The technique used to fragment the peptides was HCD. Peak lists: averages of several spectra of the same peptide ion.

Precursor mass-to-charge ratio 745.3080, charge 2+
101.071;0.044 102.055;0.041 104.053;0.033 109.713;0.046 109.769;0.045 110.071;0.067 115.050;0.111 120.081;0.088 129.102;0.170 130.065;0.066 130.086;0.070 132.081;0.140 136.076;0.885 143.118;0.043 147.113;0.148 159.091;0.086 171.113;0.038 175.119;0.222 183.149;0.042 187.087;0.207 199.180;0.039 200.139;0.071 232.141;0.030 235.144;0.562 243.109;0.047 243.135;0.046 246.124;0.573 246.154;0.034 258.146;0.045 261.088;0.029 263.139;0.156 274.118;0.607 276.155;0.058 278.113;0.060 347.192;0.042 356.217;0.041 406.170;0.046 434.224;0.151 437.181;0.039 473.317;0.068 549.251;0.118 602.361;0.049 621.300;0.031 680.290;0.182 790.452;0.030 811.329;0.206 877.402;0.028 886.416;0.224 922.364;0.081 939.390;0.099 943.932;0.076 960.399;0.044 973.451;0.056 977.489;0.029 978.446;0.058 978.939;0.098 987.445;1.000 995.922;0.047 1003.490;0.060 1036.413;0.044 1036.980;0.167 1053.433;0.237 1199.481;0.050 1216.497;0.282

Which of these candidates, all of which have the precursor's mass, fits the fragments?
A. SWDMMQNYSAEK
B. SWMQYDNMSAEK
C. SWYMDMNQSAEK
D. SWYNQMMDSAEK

It is D, SWYNQMMDSAEK.

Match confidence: 99%
Identified fragments: imm. Q at 101.071; imm. E at 102.055; imm. M at 104.053; y1-H2O at 129.102; y1-NH3 at 130.086; imm. Y at 136.076; y1 at 147.113; imm. W at 159.091; int NQ at 243.109; a2 at 246.124; y2-H2O at 258.146; b2 at 274.118; y2 at 276.155; int YN at 278.113; y3 at 347.192; y7^2 at 406.170; y4 at 434.224; b3 at 437.181; y5 at 549.251; y6 at 680.290; y7 at 811.329; y8-NH3 at 922.364; y8 at 939.390; y9-NH3 at 1036.413; y9 at 1053.433; y10 at 1216.497